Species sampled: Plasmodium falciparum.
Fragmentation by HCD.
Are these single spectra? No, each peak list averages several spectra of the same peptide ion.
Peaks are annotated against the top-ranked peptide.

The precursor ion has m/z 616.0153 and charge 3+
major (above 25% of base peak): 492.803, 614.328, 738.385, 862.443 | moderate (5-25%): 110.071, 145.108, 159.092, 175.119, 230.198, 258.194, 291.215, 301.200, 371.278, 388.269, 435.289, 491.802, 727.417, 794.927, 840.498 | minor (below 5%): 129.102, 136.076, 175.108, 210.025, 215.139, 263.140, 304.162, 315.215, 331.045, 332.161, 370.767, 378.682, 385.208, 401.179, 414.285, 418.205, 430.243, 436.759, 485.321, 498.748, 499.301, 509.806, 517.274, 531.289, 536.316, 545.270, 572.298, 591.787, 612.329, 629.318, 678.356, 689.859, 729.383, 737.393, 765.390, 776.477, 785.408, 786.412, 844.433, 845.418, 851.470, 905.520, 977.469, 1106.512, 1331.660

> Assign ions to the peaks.
  175.119 y1
  304.162 y2
  418.205 y3
  531.289 y4
  678.356 y5
  765.390 y6
  862.443 y7
  977.469 y8
  1106.512 y9
  689.859 y10^2+
  738.385 y11^2+
  794.927 y12^2+
  258.194 b1
  371.278 b2
  370.767 b4^2+
  435.289 b5^2+
  492.803 b6^2+
  401.179 y3-17
  844.433 y7-18
  845.418 y7-17
  729.383 y11-18^2+
  786.412 y12-17^2+
  230.198 a1
  332.161 int(PSF)
  499.301 int(PK[iTRAQ4plex]E)
  517.274 int(K[iTRAQ4plex]ED)
  614.328 int(PK[iTRAQ4plex]ED)
  145.108 tag ion

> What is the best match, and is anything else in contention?
[iTRAQ4plex]-LIPK[iTRAQ4plex]EDPSFLNER (near certain, 99%)

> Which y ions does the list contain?
y1, y2, y3, y4, y5, y6, y7, y8, y9, y10, y11 and y12.

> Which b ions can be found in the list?
b1, b2, b4, b5 and b6.

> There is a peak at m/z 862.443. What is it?
m/z 862.443: y7, the last 7 residues (PSFLNER), charge 1+.